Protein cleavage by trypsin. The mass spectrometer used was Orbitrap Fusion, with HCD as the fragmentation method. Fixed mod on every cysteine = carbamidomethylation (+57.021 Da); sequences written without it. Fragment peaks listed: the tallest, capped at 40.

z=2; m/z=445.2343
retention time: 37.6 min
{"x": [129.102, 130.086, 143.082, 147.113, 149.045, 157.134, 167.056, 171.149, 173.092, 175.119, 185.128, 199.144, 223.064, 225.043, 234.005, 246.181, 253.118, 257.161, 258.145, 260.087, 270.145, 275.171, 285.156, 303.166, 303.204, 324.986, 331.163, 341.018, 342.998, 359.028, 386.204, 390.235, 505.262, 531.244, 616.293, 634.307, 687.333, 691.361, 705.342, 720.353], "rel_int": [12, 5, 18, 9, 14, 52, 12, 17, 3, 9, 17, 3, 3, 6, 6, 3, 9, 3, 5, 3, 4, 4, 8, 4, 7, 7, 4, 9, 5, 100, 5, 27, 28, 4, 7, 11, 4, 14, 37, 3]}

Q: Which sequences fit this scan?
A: ALAEN[Deamidated]SGVK, 99%

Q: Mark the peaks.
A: {"a2": 157.134, "y7": 705.342, "y5": 505.262, "y4": 390.235, "b2": 185.128, "y1-H2O": 129.102, "y6": 634.307, "y1": 147.113, "y3": 303.204, "y6-H2O": 616.293, "y1-NH3": 130.086, "y7-H2O": 687.333, "int N[Deamidated]SG": 260.087, "y2": 246.181}

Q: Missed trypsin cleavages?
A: No, none.